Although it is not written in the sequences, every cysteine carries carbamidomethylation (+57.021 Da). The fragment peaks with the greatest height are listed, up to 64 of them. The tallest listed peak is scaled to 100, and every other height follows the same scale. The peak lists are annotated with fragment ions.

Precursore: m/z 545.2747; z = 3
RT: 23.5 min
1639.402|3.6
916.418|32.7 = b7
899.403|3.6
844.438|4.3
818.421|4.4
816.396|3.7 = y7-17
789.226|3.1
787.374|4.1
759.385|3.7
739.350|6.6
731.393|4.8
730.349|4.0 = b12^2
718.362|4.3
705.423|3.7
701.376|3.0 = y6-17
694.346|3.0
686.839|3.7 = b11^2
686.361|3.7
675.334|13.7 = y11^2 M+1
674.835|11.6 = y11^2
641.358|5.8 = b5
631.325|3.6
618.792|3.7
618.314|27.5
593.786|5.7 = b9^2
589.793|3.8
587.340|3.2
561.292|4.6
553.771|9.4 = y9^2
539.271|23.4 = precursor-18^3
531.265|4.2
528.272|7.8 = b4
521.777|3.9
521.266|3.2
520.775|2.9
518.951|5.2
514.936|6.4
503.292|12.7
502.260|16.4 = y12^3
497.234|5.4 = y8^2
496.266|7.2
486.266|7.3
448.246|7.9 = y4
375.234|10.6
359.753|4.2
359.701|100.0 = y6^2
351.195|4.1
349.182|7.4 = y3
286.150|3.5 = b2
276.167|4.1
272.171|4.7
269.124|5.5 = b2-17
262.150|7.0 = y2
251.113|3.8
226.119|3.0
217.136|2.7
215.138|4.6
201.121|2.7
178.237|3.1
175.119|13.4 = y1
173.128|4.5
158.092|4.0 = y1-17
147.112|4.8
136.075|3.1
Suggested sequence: ERLELCDNRVSSR - very strong, 99%
Chemical formula: C64H112N24O24S; Precursor mass error: +1.3 ppm; Explained intensity: 58%; Bond coverage: 9 of 12; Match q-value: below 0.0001; Source protein: Cytochrome b-c1 complex subunit 6, mitochondrial (Uqcrh, P99028); Protein's organism: Mus musculus; Observed mass: 1632.802 Da; Order not shown by the fragments: L3-E4, C6-D7, N8-R9

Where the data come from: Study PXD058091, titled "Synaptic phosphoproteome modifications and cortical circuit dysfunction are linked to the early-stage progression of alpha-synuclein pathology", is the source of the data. The specimen is from Mus musculus. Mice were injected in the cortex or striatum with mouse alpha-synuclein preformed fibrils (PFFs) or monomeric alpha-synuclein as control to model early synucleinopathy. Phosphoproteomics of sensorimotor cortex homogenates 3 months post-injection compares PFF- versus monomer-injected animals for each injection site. Recorded for this sample: strain: C57; material: sensorimotor cortex homogenate; treatment: alpha-synuclein preformed fibrils; time: 3 months post-injection; extract: phosphopeptide enrichment (PolyMAC). Digested with trypsin. The peptide ions were fragmented by HCD; the mass spectrometer was Orbitrap Fusion Lumos.